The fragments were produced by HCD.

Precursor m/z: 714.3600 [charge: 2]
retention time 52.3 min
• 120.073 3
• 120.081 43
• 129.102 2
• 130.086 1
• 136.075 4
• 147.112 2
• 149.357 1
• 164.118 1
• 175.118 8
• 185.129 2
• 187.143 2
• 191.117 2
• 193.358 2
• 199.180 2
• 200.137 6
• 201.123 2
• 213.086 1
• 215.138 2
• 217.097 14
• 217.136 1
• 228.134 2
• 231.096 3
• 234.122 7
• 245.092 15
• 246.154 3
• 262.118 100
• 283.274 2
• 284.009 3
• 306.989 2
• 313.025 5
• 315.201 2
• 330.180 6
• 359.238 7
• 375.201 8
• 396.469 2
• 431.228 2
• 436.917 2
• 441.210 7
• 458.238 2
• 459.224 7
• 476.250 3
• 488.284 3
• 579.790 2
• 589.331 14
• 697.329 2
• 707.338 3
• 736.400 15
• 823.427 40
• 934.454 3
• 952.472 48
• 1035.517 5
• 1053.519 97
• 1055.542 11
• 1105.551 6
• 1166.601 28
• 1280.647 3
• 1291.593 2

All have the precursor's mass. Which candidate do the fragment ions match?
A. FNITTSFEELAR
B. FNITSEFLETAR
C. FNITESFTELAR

C fits best.

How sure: 99%
Annotated peaks: b2 262.12, y9 1053.52, y8 952.47, immonium F 120.08, y7 823.43, y10 1166.60, b2-NH3 245.09, y6 736.40, y5 589.33, b3 375.20, y1 175.12, a2 234.12, y3 359.24, b4-NH3 459.22, int. NI-CO 200.14, y9-H2O 1035.52, y4 488.28, y2 246.15, int. TE 231.10, y11 1280.65, y8-H2O 934.45, b4 476.25, int. IT 215.14, int. IT-CO 187.14, b4-H2O 458.24, int. NI 228.13, int. LA 185.13, int. TE-H2O 213.09